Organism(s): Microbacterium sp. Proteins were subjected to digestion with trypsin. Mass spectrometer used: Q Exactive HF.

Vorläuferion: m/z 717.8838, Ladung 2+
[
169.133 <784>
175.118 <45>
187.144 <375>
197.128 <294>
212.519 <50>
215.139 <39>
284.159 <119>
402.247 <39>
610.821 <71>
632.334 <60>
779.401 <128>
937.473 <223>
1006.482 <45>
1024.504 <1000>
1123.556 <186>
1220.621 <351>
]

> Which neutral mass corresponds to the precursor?
1433.753 Da, calculated as (m/z − 1.00728) × 2.

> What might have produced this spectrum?
TLPVSGTFTEVQR
Match confidence: 99%
Other contenders: none close

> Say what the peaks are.
175.118,y1
402.247,y3
632.334,y5
779.401,y6
937.473,y8
1024.504,y9
1123.556,y10
1220.621,y11
610.821,y11++
215.139,b2
1006.482,y9-H2O
197.128,b2-H2O
187.144,a2
284.159,int PVS

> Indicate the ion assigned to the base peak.
The ion y9 accounts for m/z 1024.504: the last 9 residues (SGTFTEVQR), charge 1+.

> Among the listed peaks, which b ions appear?
b2.

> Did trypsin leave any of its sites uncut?
The peptide contains none.